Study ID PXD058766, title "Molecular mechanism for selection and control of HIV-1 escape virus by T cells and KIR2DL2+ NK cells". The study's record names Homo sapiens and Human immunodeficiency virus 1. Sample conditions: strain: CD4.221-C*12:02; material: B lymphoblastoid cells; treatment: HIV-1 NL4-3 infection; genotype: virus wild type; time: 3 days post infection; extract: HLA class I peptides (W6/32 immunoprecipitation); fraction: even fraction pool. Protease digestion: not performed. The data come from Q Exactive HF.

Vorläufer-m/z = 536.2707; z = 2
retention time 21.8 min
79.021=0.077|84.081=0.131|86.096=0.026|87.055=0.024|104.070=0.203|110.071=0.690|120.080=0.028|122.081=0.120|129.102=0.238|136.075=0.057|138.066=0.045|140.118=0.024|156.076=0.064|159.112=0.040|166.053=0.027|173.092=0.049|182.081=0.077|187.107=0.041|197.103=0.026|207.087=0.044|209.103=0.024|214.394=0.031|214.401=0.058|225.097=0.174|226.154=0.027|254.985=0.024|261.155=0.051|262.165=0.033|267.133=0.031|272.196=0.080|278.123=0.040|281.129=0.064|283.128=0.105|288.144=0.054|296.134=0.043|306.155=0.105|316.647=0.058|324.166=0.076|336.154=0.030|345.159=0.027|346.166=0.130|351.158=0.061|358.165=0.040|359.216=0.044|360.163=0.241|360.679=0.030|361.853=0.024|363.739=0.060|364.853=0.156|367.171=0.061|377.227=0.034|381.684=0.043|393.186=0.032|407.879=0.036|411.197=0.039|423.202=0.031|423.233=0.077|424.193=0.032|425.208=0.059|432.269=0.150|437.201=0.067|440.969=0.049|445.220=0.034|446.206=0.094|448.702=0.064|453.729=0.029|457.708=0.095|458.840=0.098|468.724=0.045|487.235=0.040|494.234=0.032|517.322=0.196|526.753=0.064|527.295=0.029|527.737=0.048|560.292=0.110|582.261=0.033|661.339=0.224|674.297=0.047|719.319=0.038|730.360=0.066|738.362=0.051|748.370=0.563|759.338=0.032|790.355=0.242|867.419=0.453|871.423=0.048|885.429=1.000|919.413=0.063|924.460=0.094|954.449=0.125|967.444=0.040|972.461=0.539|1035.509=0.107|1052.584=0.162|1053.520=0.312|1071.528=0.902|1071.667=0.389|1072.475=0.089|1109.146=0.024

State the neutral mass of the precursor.
The calculation (m/z − 1.00728) × 2 returns 1070.527 Da.

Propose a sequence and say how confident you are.
  VSHSTHRTF [99%]

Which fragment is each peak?
110.071  immonium H
120.080  immonium F
159.112  a2+
187.107  b2+
267.133  y2+
306.155  b3-H2O+
324.166  b3+
393.186  b4-H2O+
411.197  b4+
423.233  y3+
445.220  b8-NH3++
453.729  b8++
494.234  b5-H2O+
560.292  y4+
661.339  y5+
730.360  y6-H2O+
748.370  y6+
867.419  y7-H2O+
885.429  y7+
954.449  y8-H2O+
972.461  y8+
1071.528  prec+

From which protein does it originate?
Eukaryotic translation initiation factor 3 subunit M (EIF3M, Q7L2H7, Homo sapiens), residues 334 to 342.